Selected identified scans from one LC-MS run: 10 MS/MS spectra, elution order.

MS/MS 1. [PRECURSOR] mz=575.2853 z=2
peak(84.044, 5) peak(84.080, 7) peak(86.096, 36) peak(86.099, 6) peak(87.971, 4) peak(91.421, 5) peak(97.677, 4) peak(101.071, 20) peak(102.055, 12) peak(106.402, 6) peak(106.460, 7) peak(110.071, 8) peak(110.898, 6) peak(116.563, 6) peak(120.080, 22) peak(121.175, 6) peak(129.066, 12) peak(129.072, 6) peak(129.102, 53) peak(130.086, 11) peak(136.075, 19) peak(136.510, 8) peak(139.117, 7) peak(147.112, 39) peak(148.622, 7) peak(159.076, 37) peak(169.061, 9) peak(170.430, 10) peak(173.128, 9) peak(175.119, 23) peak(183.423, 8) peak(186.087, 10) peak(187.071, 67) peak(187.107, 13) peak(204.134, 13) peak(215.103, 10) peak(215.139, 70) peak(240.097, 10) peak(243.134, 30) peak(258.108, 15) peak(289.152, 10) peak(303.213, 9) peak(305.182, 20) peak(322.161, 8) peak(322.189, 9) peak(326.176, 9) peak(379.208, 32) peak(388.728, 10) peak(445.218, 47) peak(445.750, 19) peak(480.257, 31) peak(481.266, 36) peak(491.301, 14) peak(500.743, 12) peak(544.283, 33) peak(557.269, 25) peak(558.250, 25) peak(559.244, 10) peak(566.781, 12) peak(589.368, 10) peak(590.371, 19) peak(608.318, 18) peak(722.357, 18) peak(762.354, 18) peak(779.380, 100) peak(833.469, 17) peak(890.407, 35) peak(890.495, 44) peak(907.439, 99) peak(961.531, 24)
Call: LEQGNQTGFR
Estimated probability: 0.99
Measured neutral mass: 1148.556 Da
What each peak is: 779.380 -> y7, 907.439 -> y8, 215.139 -> a2, 445.218 -> y8-H2O^2, 159.076 -> int. TG, 86.096 -> L/I immonium, 890.407 -> y8-NH3, 379.208 -> y3, 480.257 -> y4, 243.134 -> b2, 175.119 -> y1, 120.080 -> F immonium, 101.071 -> Q immonium, 762.354 -> y7-NH3, 722.357 -> y6, 608.318 -> y5, 258.108 -> int. EQ, 102.055 -> E immonium, 186.087 -> int. QG, 240.097 -> int. EQ-H2O, 322.189 -> y2, 84.044 -> E-H2O immonium

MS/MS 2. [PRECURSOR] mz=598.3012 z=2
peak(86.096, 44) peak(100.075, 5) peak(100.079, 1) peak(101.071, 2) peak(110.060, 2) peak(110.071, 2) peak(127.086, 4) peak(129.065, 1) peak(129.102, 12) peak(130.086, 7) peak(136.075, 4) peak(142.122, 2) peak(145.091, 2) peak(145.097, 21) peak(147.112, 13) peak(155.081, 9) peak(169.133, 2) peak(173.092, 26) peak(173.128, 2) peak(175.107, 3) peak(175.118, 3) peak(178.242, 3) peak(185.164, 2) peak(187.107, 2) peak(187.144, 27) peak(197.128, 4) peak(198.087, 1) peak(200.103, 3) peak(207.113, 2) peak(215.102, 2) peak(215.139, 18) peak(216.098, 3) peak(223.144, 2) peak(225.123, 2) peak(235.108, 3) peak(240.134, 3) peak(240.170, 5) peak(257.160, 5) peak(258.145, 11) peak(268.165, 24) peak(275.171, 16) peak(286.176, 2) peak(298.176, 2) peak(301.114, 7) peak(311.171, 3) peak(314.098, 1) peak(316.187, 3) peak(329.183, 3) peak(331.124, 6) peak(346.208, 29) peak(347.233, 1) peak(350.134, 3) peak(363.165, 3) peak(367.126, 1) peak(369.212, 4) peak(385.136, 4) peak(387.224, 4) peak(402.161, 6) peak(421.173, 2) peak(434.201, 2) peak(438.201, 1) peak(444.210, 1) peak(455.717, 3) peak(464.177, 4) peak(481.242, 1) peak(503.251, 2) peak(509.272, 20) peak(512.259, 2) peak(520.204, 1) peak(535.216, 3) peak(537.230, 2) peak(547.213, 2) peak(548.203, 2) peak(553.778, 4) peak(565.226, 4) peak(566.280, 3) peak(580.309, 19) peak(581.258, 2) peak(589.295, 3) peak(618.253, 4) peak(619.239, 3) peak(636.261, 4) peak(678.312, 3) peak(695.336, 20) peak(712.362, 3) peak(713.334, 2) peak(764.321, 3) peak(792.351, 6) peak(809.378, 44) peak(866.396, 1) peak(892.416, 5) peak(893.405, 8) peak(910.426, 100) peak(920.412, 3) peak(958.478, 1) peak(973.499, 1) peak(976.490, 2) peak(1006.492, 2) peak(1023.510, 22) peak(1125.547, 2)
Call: ATITNDAYAQK
Estimated probability: 0.99
Measured neutral mass: 1194.588 Da
What each peak is: 910.426 -> y8, 86.096 -> L/I immonium, 809.378 -> y7, 346.208 -> y3, 187.144 -> int. TI-CO, 173.092 -> b2, 268.165 -> b3-H2O, 1023.510 -> y9, 145.097 -> a2, 509.272 -> y4, 695.336 -> y6, 580.309 -> y5, 215.139 -> int. TI, 275.171 -> y2, 147.112 -> y1, 129.102 -> y1-H2O, 258.145 -> y2-NH3, 155.081 -> b2-H2O, 893.405 -> y8-NH3, 301.114 -> int. NDA, 130.086 -> y1-NH3, 331.124 -> int. TND, 792.351 -> y7-NH3, 402.161 -> int. TNDA, 892.416 -> y8-H2O, 257.160 -> y2-H2O, 464.177 -> int. NDAY, 197.128 -> int. TI-H2O, 369.212 -> b4-H2O, 136.075 -> Y immonium, 387.224 -> b4, 553.778 -> y10-H2O^2, 200.103 -> int. AQ, 216.098 -> int. TN, 589.295 -> precursor-H2O^2, 455.717 -> y8^2, 235.108 -> int. AY, 329.183 -> y3-NH3, 363.165 -> int. YAQ, 316.187 -> int. TIT, 350.134 -> int. DAY, 678.312 -> y6-NH3, 503.251 -> y9-H2O^2, 512.259 -> y9^2, 286.176 -> b3, 298.176 -> int. TIT-H2O, 421.173 -> int. DAYA, 101.071 -> Q immonium, 1006.492 -> y9-NH3, 207.113 -> int. AY-CO, 434.201 -> int. AYAQ, 444.210 -> int. ITND, 198.087 -> int. TN-H2O

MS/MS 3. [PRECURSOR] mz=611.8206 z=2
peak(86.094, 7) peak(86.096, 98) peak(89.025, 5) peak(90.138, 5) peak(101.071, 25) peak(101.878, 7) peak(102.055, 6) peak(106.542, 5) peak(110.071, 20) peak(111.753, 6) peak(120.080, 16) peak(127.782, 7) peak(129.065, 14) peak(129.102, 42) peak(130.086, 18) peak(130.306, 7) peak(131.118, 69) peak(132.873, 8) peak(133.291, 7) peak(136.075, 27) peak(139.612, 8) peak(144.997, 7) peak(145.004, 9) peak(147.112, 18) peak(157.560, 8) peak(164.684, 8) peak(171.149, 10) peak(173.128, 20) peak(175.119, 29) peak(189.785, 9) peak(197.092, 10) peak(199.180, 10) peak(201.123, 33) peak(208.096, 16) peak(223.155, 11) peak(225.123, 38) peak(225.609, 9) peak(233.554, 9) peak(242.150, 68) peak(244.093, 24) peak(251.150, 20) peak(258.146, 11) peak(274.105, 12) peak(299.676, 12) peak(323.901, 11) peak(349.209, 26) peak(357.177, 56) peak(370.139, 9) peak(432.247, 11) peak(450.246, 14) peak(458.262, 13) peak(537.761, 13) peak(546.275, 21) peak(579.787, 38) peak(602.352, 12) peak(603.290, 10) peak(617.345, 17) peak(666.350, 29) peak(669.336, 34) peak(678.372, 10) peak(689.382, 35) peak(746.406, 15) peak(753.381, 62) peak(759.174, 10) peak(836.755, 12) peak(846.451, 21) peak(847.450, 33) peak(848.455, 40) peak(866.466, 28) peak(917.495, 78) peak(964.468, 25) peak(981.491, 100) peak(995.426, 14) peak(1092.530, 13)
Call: LQDLSGLM[Oxidation]TTK
Estimated probability: 0.99
Measured neutral mass: 1221.627 Da
What each peak is: 981.491 -> y9, 86.096 -> L/I immonium, 917.495 -> y9-CH4SO, 242.150 -> b2, 753.381 -> y7, 357.177 -> b3, 129.102 -> y1-H2O, 848.455 -> y8-H2O, 225.123 -> b2-NH3, 689.382 -> y7-CH4SO, 666.350 -> y6, 866.466 -> y8, 349.209 -> y3, 101.071 -> Q immonium, 964.468 -> y9-NH3, 546.275 -> y10-H2O^2, 147.112 -> y1, 130.086 -> y1-NH3, 1092.530 -> y10-NH3, 602.352 -> y6-CH4SO, 258.146 -> int. LSG, 432.247 -> y4-CH4SO

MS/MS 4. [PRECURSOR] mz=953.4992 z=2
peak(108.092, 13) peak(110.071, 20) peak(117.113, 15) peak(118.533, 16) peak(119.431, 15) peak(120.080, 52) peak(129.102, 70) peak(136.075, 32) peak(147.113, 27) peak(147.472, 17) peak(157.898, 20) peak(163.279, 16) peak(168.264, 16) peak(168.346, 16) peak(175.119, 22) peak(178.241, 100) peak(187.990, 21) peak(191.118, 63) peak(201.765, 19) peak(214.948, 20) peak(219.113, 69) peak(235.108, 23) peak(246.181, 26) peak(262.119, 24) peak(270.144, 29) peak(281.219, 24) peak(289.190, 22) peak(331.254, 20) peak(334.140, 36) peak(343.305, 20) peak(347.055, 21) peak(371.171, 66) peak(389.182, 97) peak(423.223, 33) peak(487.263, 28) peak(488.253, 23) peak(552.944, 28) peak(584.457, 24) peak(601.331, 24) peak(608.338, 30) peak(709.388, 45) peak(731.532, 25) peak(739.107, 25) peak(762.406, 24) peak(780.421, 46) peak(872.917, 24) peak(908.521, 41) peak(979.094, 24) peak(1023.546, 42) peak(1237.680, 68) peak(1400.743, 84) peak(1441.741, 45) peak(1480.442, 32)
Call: AFSTVYTIDKATGKFEK
Estimated probability: 0.99
Measured neutral mass: 1904.984 Da
What each peak is: 389.182 -> b4-H2O, 1400.743 -> y12, 129.102 -> y1-H2O, 219.113 -> b2, 1237.680 -> y11, 191.118 -> a2, 120.080 -> F immonium, 780.421 -> y7, 709.388 -> y6, 1023.546 -> y9, 908.521 -> y8, 423.223 -> y3, 136.075 -> Y immonium, 608.338 -> y5, 147.113 -> y1, 488.253 -> b5-H2O, 235.108 -> int. FS

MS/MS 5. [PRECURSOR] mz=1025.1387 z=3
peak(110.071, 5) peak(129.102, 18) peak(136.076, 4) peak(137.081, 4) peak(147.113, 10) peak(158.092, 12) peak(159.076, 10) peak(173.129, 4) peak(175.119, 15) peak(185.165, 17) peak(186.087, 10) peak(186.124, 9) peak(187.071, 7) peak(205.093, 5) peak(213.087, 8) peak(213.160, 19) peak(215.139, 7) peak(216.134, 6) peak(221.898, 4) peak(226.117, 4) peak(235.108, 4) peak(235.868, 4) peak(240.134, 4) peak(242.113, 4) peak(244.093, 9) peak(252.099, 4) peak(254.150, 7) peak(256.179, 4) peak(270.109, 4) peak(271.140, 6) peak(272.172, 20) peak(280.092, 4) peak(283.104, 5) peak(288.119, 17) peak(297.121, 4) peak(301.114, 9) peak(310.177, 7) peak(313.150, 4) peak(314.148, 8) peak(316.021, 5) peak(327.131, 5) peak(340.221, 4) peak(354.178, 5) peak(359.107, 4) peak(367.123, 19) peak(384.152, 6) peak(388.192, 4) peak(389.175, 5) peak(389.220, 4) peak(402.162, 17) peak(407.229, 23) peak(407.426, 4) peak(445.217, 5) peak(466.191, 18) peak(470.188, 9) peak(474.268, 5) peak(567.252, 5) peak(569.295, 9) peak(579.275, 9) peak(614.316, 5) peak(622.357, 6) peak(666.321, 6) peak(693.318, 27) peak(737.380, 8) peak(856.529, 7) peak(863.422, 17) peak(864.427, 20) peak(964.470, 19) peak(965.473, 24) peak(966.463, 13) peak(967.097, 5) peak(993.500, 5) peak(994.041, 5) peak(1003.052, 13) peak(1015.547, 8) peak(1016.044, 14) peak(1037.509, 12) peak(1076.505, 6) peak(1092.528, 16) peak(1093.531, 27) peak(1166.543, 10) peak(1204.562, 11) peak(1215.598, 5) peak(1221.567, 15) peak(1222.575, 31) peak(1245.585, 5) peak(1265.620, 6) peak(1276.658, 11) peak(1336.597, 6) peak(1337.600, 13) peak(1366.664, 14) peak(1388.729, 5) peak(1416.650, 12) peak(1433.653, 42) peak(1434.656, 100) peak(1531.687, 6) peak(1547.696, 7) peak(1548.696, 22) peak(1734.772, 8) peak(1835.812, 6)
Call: NAQGNVVMDKFEC[Carbamidomethyl]DVTVENWDSKPYK
Estimated probability: 0.99
Protein: Pyrogenic exotoxin B (PI172_0345, A0AAD1F6E0)
Species: Prevotella intermedia
Measured neutral mass: 3072.394 Da
What each peak is: 407.229 -> y3, 129.102 -> y1-H2O, 1366.664 -> y11, 1037.509 -> y8, 158.092 -> a2, 1204.562 -> b11, 147.113 -> y1, 186.087 -> b2, 1166.543 -> y9, 737.380 -> y6, 314.148 -> b3, 310.177 -> y2, 1265.620 -> y10, 622.357 -> y5, 666.321 -> b7-NH3, 567.252 -> b6-NH3, 1245.585 -> y20^2, 136.076 -> Y immonium, 389.220 -> y3-H2O, 297.121 -> b3-NH3

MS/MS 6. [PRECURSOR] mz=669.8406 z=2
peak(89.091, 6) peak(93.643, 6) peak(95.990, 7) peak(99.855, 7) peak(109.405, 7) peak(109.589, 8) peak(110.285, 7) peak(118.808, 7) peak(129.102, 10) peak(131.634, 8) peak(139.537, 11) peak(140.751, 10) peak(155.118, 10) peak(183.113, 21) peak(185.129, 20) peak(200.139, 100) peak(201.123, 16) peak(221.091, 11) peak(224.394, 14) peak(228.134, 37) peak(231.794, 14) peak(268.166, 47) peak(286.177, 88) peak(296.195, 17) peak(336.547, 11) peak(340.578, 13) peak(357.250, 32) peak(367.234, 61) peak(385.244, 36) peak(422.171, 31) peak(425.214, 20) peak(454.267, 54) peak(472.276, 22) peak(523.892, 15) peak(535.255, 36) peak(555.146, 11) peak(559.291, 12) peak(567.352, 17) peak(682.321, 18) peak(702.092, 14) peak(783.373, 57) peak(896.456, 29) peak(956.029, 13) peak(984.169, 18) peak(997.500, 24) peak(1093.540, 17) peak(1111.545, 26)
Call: NLNTITFLC[Carbamidomethyl]DK
Estimated probability: 0.99
Protein: Leucine-rich repeat domain-containing protein (CTM53_10850, A0AAJ3RQ11)
Species: Prevotella intermedia
Measured neutral mass: 1337.667 Da
What each peak is: 200.139 -> a2, 783.373 -> y6, 228.134 -> b2, 535.255 -> y4, 422.171 -> y3, 896.456 -> y7, 1111.545 -> y9, 997.500 -> y8, 425.214 -> b4-H2O, 682.321 -> y5, 1093.540 -> y9-H2O, 129.102 -> y1-H2O

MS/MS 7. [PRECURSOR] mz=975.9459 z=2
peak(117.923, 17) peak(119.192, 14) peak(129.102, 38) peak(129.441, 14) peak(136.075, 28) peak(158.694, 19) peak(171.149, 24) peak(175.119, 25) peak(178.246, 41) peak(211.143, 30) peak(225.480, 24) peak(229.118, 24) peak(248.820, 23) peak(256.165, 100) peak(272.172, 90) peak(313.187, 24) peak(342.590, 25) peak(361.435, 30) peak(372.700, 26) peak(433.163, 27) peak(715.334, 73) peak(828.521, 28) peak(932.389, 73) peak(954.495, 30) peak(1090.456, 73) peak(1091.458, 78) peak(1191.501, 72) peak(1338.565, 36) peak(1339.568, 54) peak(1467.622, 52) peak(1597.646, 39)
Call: GVVVEEFTGTGC[Carbamidomethyl]PWC[Carbamidomethyl]PR
Estimated probability: 0.99
Measured neutral mass: 1949.877 Da
What each peak is: 256.165 -> b3, 272.172 -> y2, 1091.458 -> y9 iso1, 715.334 -> y5, 1090.456 -> y9, 932.389 -> y7, 1191.501 -> y10, 1339.568 -> y11 iso1, 1467.622 -> y12, 129.102 -> a2, 1338.565 -> y11, 175.119 -> y1, 229.118 -> int. VE

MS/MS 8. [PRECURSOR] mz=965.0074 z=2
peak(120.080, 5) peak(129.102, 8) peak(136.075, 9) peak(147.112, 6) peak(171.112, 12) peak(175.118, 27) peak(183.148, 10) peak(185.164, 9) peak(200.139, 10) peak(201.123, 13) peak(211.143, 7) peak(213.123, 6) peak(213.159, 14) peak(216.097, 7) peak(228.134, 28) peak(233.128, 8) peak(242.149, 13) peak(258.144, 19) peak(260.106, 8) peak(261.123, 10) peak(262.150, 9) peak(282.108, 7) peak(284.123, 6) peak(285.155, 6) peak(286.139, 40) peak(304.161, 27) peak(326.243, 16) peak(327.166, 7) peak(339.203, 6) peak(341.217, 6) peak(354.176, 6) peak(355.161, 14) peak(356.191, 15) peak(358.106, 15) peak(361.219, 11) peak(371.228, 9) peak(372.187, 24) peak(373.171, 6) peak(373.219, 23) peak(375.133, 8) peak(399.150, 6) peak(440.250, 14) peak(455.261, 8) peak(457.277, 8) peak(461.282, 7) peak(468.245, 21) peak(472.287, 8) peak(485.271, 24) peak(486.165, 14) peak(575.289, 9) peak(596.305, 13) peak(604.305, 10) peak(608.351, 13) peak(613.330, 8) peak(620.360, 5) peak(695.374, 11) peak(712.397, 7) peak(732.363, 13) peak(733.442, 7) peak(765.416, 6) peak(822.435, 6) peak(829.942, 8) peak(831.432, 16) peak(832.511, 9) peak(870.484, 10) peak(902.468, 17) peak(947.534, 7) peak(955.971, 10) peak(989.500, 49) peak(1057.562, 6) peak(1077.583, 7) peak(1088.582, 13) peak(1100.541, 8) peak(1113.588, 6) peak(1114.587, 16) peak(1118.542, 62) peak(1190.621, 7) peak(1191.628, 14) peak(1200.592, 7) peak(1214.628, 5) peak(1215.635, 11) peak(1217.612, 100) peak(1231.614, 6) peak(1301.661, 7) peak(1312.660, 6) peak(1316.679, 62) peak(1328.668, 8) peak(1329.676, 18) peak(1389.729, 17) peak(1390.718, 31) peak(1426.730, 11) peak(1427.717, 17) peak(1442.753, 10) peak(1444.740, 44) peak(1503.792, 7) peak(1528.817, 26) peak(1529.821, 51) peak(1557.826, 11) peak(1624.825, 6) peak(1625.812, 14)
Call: SGINLQVVESAVQNEVSR
Estimated probability: 0.99
Protein: Chaperone protein ClpB (clpB, A0A2G9IGD8)
Species: Prevotella intermedia
Measured neutral mass: 1928.000 Da
What each peak is: 1217.612 -> y11, 1118.542 -> y10, 1316.679 -> y12, 989.500 -> y9, 1444.740 -> y13, 228.134 -> int. IN, 175.118 -> y1, 485.271 -> b5, 372.187 -> b4, 468.245 -> b5-NH3, 258.144 -> b3, 1427.717 -> y13-NH3, 902.468 -> y8, 831.432 -> y7, 356.191 -> int. NLQ, 355.161 -> b4-NH3, 242.149 -> int. LQ, 596.305 -> b6-NH3, 732.363 -> y6, 171.112 -> int. GI, 361.219 -> y3, 1557.826 -> y14, 1426.730 -> y13-H2O, 695.374 -> b7-NH3, 200.139 -> int. IN-CO, 604.305 -> y5, 262.150 -> y2, 613.330 -> b6, 1100.541 -> y10-H2O, 457.277 -> a5, 455.261 -> int. NLQV, 712.397 -> b7, 1200.592 -> y11-NH3, 354.176 -> b4-H2O, 341.217 -> int. INL, 285.155 -> int. GIN

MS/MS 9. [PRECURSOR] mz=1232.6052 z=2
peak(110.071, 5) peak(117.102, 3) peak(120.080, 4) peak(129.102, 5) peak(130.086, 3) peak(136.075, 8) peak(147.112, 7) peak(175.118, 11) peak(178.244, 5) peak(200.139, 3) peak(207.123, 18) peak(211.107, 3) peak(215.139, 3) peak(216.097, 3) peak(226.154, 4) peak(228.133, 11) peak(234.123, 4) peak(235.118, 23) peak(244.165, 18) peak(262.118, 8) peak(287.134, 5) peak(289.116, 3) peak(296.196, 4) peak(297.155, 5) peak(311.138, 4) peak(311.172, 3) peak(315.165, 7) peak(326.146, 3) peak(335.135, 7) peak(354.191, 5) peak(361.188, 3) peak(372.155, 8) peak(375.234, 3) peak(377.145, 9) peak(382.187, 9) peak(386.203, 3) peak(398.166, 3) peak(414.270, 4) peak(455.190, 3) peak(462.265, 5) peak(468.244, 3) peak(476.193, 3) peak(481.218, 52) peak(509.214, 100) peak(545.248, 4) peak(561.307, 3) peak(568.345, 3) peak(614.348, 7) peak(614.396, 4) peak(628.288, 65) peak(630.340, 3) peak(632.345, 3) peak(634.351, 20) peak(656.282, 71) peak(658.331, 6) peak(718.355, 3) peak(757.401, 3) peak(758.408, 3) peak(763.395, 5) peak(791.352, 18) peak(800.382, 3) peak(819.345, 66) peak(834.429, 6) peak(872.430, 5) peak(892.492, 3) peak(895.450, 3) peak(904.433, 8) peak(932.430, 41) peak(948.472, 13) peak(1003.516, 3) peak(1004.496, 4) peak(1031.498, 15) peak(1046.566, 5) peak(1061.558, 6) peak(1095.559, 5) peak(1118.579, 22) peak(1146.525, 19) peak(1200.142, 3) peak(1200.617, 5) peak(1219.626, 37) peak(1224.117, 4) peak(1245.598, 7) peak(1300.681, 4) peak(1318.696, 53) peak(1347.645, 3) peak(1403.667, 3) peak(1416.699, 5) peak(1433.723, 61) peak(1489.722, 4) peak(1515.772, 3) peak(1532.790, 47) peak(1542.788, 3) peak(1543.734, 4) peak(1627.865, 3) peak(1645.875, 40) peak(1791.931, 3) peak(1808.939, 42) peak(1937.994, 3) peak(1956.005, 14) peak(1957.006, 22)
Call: VQSAGAGFSGLTDYSMFIAM[Oxidation]GIPK
Estimated probability: 0.90
Measured neutral mass: 2463.196 Da
What each peak is: 244.165 -> y2, 1031.498 -> y20-NH3^2, 228.133 -> b2, 136.075 -> Y immonium, 315.165 -> b3, 147.112 -> y1, 129.102 -> y1-H2O, 1046.566 -> y10-CH4SO, 297.155 -> b3-H2O, 226.154 -> y2-H2O, 120.080 -> F immonium, 414.270 -> y4, 1489.722 -> y13, 632.345 -> y6, 718.355 -> b8, 568.345 -> y6-CH4SO, 561.307 -> y5, 211.107 -> b2-NH3, 130.086 -> y1-NH3, 386.203 -> b4, 200.139 -> a2, 892.492 -> y8

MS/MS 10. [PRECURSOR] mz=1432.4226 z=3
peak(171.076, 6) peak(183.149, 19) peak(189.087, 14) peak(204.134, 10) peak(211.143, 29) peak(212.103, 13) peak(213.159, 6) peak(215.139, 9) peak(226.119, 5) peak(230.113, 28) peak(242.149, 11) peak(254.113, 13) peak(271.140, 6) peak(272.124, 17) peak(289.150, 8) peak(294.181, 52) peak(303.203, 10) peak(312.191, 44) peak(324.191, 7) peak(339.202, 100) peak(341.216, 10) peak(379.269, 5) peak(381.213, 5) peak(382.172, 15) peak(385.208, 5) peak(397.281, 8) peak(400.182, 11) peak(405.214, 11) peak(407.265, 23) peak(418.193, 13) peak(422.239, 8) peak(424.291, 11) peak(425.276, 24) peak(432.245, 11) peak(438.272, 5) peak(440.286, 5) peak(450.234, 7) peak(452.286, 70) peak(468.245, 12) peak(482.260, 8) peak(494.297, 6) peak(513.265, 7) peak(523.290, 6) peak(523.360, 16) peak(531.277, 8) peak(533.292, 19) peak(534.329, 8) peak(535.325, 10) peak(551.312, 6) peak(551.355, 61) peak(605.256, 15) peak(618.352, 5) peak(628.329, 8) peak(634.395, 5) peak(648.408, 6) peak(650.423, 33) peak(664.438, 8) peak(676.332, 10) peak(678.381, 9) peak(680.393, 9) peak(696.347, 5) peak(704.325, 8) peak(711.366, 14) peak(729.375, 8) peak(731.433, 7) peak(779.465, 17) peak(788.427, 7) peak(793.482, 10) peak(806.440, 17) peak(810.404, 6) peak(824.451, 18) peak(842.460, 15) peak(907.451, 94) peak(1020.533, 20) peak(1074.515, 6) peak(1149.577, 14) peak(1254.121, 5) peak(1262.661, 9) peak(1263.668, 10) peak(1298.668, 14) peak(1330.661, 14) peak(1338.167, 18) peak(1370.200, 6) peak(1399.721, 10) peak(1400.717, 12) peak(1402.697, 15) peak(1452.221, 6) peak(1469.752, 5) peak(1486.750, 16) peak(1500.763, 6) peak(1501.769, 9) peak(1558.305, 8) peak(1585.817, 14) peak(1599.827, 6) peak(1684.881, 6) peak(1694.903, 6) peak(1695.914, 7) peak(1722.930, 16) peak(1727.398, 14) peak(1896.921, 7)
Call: STTQPLTLPLQLVVEPAAGTTMSELMVSHIELPNYTEVGK
Estimated probability: 0.90
Protein: Hemin-binding protein (CTI18_03825, A0A2G8IAK3)
Species: Prevotella intermedia
Measured neutral mass: 4294.246 Da
What each peak is: 339.202 -> int. QPL, 907.451 -> y8, 452.286 -> int. LPLQ, 551.355 -> int. PLQLV, 294.181 -> int. PLT-H2O, 312.191 -> int. PLT, 650.423 -> int. PLQLVV, 230.113 -> int. AGT, 425.276 -> int. PLTL, 1020.533 -> y9, 533.292 -> y5, 824.451 -> b8-H2O, 272.124 -> b3-H2O, 1486.750 -> y13, 842.460 -> b8, 605.256 -> int. PNYTE, 711.366 -> b7-H2O, 1727.398 -> y32^2, 1149.577 -> y10, 1585.817 -> y14, 189.087 -> b2, 212.103 -> int. AGT-H2O, 418.193 -> b4, 1400.717 -> y12 iso1, 432.245 -> y4, 400.182 -> b4-H2O, 204.134 -> y2, 303.203 -> y3, 341.216 -> int. QLV, 1399.721 -> y12, 1263.668 -> y11 iso1, 1262.661 -> y11, 704.325 -> int. PNYTEV, 628.329 -> b6, 729.375 -> b7, 1452.221 -> y27^2, 810.404 -> y7, 1694.903 -> b32^2, 171.076 -> b2-H2O, 1254.121 -> y23^2, 440.286 -> int. QLVV

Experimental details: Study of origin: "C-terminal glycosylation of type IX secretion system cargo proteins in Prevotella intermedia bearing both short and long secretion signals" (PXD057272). Source species: Prevotella intermedia ATCC 25611 = DSM 20706. Anaerobic culture 24 h; membrane, vesicle and culture fluid fractions; partial TFMS deglycosylation; SDS-PAGE into 12 gel segments, in-gel trypsin digestion; nanoLC-MS/MS on Orbitrap Fusion Lumos with FAIMS (-25/-45 V), HCD and targeted CID. The proteins had been digested by trypsin. Run on Orbitrap Fusion Lumos.